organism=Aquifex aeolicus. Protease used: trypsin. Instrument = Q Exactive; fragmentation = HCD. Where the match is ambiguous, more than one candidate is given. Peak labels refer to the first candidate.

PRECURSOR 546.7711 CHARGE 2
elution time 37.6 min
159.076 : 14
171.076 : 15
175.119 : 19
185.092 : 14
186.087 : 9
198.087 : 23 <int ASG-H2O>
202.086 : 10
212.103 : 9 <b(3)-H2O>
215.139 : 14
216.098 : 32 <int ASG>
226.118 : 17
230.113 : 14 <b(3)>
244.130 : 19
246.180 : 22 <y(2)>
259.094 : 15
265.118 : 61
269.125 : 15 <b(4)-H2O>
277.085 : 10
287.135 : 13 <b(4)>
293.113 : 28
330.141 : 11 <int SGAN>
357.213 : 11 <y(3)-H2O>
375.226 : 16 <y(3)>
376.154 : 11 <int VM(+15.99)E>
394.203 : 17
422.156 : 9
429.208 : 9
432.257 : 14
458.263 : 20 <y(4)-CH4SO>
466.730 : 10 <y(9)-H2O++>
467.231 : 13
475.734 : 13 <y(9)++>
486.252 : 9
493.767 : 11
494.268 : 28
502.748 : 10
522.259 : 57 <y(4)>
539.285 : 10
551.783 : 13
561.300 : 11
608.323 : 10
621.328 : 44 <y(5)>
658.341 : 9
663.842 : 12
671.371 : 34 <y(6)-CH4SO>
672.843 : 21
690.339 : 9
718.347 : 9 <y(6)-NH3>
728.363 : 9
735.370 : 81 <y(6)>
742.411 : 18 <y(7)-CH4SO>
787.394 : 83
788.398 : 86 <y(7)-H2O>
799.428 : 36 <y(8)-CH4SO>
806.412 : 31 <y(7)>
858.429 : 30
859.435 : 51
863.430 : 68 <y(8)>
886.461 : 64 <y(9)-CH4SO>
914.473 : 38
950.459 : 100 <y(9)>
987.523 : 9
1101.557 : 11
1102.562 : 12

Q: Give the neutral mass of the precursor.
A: The calculation (m/z − 1.00728) × 2 returns 1091.528 Da.

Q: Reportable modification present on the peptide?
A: Yes; oxidation on M8.

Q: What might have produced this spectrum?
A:
1. AASGANVM(+15.99)EVK [0.99]